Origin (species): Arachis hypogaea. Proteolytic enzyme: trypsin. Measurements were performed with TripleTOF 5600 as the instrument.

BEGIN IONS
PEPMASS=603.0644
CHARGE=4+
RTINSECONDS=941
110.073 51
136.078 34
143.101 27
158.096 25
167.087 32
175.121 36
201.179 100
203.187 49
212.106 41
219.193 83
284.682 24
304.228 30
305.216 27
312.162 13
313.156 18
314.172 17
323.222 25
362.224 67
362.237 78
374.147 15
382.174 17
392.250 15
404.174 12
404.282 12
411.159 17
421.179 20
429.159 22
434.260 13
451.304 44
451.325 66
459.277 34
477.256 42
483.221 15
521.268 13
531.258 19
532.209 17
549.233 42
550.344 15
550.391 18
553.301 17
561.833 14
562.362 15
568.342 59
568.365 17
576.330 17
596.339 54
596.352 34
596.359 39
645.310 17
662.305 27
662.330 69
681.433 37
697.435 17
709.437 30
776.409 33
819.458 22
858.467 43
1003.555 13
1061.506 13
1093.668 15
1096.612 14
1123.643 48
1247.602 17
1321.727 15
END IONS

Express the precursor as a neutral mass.
2408.228 Da, found by subtracting 1.00728 from the m/z and multiplying the difference by 4.

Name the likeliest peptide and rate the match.
* [iTRAQ8plex]-GDVK[iTRAQ8plex]DPESDPVIQMDR: 99%

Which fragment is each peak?
y1 175.121
b1 362.237
y3 421.179
internal DPES 429.159
b2 477.256
y4-NH3 532.209
b3 576.330
y5-NH3 645.310
y5 662.330
b9++ 776.409
y7 858.467
b5 1123.643